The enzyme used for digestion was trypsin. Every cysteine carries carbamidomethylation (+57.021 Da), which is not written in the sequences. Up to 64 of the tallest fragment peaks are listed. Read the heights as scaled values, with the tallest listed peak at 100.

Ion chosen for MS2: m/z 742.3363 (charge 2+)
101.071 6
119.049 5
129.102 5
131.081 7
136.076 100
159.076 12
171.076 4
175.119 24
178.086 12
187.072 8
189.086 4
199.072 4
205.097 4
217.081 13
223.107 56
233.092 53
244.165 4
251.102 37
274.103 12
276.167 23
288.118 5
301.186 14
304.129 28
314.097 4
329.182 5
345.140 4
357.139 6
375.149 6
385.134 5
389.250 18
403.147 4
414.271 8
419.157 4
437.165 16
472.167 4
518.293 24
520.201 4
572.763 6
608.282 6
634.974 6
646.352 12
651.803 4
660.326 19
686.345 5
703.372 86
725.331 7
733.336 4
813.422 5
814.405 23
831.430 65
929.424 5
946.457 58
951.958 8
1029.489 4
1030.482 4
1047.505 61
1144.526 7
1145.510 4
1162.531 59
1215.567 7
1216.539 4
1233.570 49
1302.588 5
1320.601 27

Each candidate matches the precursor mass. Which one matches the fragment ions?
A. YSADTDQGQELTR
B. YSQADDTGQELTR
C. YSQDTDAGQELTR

Choice A (YSADTDQGQELTR).

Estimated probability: 99%
Labelled peaks:
175.119	y1
276.167	y2
389.250	y3
518.293	y4
646.352	y5
703.372	y6
831.430	y7
946.457	y8
1047.505	y9
1162.531	y10
1233.570	y11
1320.601	y12
251.102	b2
437.165	b4
686.345	y6-NH3
813.422	y7-H2O
814.405	y7-NH3
929.424	y8-NH3
1029.489	y9-H2O
1030.482	y9-NH3
1144.526	y10-H2O
1145.510	y10-NH3
572.763	y10-H2O^2
1215.567	y11-H2O
1216.539	y11-NH3
608.282	y11-H2O^2
1302.588	y12-H2O
651.803	y12-H2O^2
233.092	b2-H2O
304.129	b3-H2O
419.157	b4-H2O
520.201	b5-H2O
223.107	a2
733.336	prec-H2O^2
131.081	internal SA-CO
159.076	internal SA
187.072	internal AD
189.086	internal DT-CO
199.072	internal DT-H2O
217.081	internal DT
274.103	internal SAD
288.118	internal ADT
345.140	internal TDQ
375.149	internal SADT
403.147	internal ADTD
101.071	Imm-Q
136.076	Imm-Y